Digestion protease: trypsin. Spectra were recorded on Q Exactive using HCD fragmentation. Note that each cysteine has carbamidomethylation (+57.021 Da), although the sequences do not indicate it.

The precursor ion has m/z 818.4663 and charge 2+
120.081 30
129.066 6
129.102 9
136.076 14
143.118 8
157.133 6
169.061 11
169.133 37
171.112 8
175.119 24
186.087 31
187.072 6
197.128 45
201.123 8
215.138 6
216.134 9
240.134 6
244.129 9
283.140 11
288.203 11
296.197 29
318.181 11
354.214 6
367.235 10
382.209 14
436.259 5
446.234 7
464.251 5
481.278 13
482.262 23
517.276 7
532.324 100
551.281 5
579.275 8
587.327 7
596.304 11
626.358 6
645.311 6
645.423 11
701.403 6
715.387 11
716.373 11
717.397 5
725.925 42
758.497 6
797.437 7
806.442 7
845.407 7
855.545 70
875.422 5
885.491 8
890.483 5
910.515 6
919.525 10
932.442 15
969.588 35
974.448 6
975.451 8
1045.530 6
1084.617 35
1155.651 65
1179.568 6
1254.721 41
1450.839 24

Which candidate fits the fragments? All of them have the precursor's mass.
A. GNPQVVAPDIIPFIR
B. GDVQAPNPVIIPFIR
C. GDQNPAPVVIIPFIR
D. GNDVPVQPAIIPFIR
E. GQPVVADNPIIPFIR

Choice E (GQPVVADNPIIPFIR). Matches among the b and y ions: 4 for A, 4 for B, 4 for C, 4 for D and 15 for E.

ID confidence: 99%
Marked peaks:
m/z 120.081: imm. F
m/z 143.118: internal VA-CO
m/z 169.061: b2-NH3
m/z 169.133: internal PV-CO
m/z 171.112: internal VA
m/z 175.119: y1
m/z 186.087: b2
m/z 187.072: internal AD
m/z 197.128: internal PV
m/z 283.140: b3
m/z 288.203: y2
m/z 296.197: internal PVV
m/z 354.214: a4
m/z 367.235: internal PVVA
m/z 382.209: b4
m/z 464.251: b5-NH3
m/z 481.278: b5
m/z 482.262: internal PVVAD
m/z 532.324: y4
m/z 596.304: internal PVVADN
m/z 725.925: y13 2+
m/z 758.497: y6
m/z 855.545: y7
m/z 969.588: y8
m/z 1084.617: y9
m/z 1155.651: y10
m/z 1254.721: y11
m/z 1450.839: y13